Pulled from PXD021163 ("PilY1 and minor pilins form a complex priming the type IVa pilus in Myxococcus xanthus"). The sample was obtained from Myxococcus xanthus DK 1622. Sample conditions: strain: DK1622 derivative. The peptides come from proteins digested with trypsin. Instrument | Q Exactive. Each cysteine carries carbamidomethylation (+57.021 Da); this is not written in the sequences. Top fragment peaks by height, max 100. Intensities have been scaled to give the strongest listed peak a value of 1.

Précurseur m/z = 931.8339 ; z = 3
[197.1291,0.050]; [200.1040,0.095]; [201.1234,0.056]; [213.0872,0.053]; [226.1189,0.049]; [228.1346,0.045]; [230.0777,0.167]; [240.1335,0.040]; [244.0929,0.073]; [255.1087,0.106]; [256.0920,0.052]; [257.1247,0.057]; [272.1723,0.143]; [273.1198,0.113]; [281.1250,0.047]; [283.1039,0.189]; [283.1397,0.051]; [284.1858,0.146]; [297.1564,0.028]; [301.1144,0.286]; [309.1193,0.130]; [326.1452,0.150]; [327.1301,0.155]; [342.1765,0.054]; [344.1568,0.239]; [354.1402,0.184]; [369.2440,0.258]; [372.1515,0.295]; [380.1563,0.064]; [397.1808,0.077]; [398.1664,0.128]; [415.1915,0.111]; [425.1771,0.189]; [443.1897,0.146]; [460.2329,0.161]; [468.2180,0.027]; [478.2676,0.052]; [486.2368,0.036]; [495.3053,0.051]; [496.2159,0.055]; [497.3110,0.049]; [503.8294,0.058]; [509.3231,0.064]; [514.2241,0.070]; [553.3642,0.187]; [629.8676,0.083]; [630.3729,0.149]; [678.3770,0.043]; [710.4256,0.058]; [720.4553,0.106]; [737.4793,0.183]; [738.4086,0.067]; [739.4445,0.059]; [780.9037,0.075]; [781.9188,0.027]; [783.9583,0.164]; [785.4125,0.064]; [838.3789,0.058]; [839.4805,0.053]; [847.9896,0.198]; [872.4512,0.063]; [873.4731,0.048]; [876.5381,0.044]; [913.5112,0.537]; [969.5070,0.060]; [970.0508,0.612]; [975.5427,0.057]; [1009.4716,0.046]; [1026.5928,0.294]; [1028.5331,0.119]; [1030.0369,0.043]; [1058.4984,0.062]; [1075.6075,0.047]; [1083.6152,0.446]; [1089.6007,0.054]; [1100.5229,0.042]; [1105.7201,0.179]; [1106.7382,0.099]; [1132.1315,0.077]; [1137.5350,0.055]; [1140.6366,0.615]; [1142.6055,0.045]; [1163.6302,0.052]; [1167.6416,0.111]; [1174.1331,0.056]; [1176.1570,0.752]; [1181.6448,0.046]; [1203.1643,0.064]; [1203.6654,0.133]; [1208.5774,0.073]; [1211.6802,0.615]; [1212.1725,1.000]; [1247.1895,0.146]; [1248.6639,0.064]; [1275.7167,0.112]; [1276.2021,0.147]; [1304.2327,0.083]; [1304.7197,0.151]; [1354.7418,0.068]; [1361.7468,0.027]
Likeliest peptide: ADGGAAANNLLMQFQADVLGVPLVRPR
Chance of being right: 99%
PTMs: none; Elemental formula: C122H201N37O36S; Matched intensity: 70%; Backbone bonds with an ion: 16 of 26; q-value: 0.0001; Taxon: Myxococcus xanthus
Interpreted peaks:
ion	m/z
internal VP	197.13
internal QA	200.10
internal NL	228.13
internal DGG	230.08
b3	244.09
internal AAN	257.12
y2	272.17
a4	273.12
b4-H2O	283.10
b4	301.11
internal NNL	342.18
a5	344.16
b5-H2O	354.14
y6(2+)	369.24
b5	372.15
a6	415.19
b6-H2O	425.18
b6	443.19
b7-H2O	496.22
y9(2+)	503.83
b7	514.22
y10(2+)	553.36
y13(2+)	710.43
y6-NH3	720.46
y6	737.48
y14(2+)	783.96
y15-NH3(2+)	839.48
y15(2+)	847.99
y8-NH3	876.54
y16(2+)	913.51
y17(2+)	970.05
y18(2+)	1026.59
y19(2+)	1083.62
y10	1105.72
y20-NH3(2+)	1132.13
y20(2+)	1140.64
y21-NH3(2+)	1167.64
y21(2+)	1176.16
y22-NH3(2+)	1203.16
y22-NH3(2+) M+1	1203.67
y22(2+)	1211.68
y22(2+) M+1	1212.17
y23(2+)	1247.19